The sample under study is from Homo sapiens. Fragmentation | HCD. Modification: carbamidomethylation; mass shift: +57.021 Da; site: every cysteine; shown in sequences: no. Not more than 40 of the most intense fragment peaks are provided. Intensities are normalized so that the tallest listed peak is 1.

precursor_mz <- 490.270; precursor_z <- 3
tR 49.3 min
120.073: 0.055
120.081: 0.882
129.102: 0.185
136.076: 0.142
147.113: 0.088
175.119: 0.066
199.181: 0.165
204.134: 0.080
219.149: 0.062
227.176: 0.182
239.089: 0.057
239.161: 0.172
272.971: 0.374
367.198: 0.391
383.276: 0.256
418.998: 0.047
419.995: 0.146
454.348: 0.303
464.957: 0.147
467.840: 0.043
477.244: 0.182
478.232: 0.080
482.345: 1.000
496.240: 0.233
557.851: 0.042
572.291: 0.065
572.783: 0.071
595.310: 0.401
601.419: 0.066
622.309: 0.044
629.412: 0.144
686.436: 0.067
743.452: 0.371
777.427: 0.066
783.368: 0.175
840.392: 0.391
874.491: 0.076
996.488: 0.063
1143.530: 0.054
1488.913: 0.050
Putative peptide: RLLVFGGMVEYGK
Probability: 0.99
Could also be: none
Formula: C68H109N17O17S; Explained intensity: 76%; Bond coverage: 10 of 12; Taxon: Homo sapiens; Neutral mass: 1467.788 Da; Order taken from the database: R1-L3
What each peak is: 147.113: y_1 | 204.134: y_2 | 367.198: y_3 | 496.240: y_4 | 595.310: y_5 | 783.368: y_7 | 840.392: y_8 | 383.276: b_3 | 482.345: b_4 | 629.412: b_5 | 686.436: b_6 | 743.452: b_7 | 874.491: b_8 | 129.102: y_1-H2O | 478.232: y_4-H2O | 454.348: a_4 | 601.419: a_5 | 199.181: int LL-CO | 227.176: int LL | 120.081: imm. F | 136.076: imm. Y